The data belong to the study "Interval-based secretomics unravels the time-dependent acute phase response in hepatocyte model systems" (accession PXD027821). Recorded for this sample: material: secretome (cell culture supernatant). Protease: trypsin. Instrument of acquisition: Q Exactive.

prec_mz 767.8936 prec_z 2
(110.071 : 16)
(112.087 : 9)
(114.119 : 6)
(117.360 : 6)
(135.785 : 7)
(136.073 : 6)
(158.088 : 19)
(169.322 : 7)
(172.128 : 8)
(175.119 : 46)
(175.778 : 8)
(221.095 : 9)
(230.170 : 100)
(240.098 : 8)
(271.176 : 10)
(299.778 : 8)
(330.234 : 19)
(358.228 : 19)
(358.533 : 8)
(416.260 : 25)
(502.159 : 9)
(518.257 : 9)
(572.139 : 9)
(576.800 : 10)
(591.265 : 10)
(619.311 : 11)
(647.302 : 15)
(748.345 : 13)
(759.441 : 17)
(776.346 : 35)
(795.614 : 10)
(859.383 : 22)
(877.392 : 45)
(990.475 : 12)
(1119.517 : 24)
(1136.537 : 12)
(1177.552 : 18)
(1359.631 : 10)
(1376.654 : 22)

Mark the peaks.
112.087 = R-NH3 immonium; 175.119 = y1; 230.170 = cleaved tag; 271.176 = y2-NH3; 330.234 = a1; 358.228 = b1; 416.260 = y3; 518.257 = b2; 619.311 = a3; 647.302 = b3; 748.345 = a4; 759.441 = y6; 776.346 = b4; 859.383 = b5-H2O; 877.392 = b5; 990.475 = b6; 1119.517 = b7; 1177.552 = y9

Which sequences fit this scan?
[TMT6plex]-QC[Carbamidomethyl]EETIEQLR
Certainty: 0.99

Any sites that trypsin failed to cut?
There are none.

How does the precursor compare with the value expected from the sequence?
A theoretical m/z of 767.8903 puts the error at +4.3 ppm.

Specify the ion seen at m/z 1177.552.
m/z: 1177.552 | Ion: y9 | Description: the last 9 residues (CEETIEQLR), charge 1+

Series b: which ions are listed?
b1, b2, b3, b4, b5, b6 and b7.